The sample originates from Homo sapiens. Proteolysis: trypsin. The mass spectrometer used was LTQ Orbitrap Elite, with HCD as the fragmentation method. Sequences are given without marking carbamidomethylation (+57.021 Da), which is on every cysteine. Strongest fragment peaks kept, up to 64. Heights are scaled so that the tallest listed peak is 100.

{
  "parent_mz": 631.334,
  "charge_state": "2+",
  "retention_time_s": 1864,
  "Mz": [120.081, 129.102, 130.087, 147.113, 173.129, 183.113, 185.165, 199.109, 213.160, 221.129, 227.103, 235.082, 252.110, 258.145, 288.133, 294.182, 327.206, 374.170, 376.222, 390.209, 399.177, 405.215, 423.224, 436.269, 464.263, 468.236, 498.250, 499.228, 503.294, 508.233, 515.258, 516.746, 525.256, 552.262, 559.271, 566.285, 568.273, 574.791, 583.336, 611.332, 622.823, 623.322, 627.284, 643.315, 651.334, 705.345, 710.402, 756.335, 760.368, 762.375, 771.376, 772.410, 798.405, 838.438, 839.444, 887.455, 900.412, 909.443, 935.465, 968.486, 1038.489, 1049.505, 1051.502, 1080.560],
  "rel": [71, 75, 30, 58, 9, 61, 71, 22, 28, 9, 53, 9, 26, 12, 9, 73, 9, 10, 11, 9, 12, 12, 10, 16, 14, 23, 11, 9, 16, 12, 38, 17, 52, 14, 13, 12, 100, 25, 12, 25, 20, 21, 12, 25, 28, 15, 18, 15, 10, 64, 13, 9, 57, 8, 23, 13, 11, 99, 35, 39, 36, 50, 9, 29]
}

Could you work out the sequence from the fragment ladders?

The precursor sits at m/z 631.334 with charge 2+, so the neutral mass is 1260.653 Da.

Beginning at water plus a proton (19.018), read the y ions from the C-terminus:
y1 147.113: +128.095 = K
y2 294.182: +147.069 = F
y3 423.224: +129.042 = E
y4 552.262: +129.038 = E
y5 651.334: +99.072 = V
y6 798.405: +147.071 = F
y7 935.465: +137.060 = H
y8 1049.505: +114.040 = N
Gap from the last y ion to MH+: 212.16 = a mass that would fit L/I + V

Here is the b series, read from the N-terminus and starting from a proton (1.007):
b2 213.160: +212.153 = a mass that would fit L/I + V
b3 327.206: +114.046 = N
b4 464.263: +137.057 = H
b5 611.332: +147.069 = F
b6 710.402: +99.070 = V
b7 839.444: +129.042 = E
b8 968.486: +129.042 = E
Step from the final b ion to the whole peptide (MH+ - H2O): 275.16 = a mass that would fit F + K

Result: <212.153>NHFVEEFK, incomplete where a mass is shown.

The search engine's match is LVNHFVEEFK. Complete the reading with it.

LV weighs 212.152, for the gap of 212.153.
Calculated mass 1260.650 Da; observed 1260.653 Da.

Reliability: near certain
Annotation: 120.081: Imm-F, 129.102: y1-H2O+, 130.087: y1-NH3+, 147.113: y1+, 185.165: a2+, 213.160: b2+, 252.110: NH internal, 294.182: y2+, 327.206: b3+, 399.177: NHF internal, 405.215: y3-H2O+, 423.224: y3+, 436.269: a4+, 464.263: b4+, 468.236: y7++, 498.250: VNHF internal, 516.746: y8-NH3++, 525.256: y8++, 552.262: y4+, 574.791: y9++, 583.336: a5+, 611.332: b5+, 622.823: prec-NH3++, 623.322: prec-NH3++ 13C, 651.334: y5+, 710.402: b6+, 798.405: y6+, 839.444: b7+, 935.465: y7+, 968.486: b8+, 1049.505: y8+